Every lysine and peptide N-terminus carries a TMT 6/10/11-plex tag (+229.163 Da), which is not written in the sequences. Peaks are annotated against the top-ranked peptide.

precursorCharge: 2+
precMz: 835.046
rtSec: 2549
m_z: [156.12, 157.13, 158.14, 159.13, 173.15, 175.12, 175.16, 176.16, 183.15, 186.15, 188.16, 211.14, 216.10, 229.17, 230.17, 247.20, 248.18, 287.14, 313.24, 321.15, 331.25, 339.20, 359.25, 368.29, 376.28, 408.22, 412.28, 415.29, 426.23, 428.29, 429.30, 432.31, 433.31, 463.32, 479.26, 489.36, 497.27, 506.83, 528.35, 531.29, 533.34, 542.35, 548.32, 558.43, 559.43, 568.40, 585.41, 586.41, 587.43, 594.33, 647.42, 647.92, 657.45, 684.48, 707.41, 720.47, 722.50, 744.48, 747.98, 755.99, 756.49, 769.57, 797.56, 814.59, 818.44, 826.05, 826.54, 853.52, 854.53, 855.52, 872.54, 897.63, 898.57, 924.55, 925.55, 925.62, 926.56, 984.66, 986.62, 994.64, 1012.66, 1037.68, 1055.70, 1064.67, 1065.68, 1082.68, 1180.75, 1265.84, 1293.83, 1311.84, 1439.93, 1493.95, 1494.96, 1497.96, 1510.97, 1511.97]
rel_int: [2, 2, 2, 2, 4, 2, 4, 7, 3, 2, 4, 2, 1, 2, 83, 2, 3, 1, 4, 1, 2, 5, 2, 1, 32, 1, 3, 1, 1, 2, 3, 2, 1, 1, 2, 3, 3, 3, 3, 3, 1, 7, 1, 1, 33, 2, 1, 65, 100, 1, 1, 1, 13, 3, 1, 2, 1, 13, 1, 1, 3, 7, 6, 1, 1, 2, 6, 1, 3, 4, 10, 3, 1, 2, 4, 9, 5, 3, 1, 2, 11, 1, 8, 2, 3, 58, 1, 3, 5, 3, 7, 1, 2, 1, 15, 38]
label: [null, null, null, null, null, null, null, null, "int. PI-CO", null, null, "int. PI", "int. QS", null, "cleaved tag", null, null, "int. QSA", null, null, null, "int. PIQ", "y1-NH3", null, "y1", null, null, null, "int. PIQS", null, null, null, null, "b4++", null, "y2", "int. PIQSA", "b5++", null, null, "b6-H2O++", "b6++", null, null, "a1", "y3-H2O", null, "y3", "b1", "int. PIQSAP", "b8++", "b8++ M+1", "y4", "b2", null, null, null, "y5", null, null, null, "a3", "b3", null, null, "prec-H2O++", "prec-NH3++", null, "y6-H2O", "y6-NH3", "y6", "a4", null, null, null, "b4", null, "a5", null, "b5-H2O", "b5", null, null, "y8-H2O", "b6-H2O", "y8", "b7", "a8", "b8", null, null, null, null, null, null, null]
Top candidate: KPIQSAPLK (99%)
Mods: only the fixed ones
Molecular formula: C69[13C]12H140N15[15N]3O18
Explained intensity: 75%
Species: Equus caballus
Precursor neutral mass: 1668.077 Da

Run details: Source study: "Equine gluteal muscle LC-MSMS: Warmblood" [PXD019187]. Sampled organism(s): Equus caballus. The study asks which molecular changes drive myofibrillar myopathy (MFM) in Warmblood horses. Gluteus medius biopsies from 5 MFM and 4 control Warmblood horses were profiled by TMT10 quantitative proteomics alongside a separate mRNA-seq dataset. The sample: strain: Warmblood; material: gluteus medius muscle; mixed groups: myofibrillar myopathy and control horses in one TMT10 set; extract: RIPA buffer protein extract, tryptic peptides. Enzyme: trypsin. Data acquired on Q Exactive HF.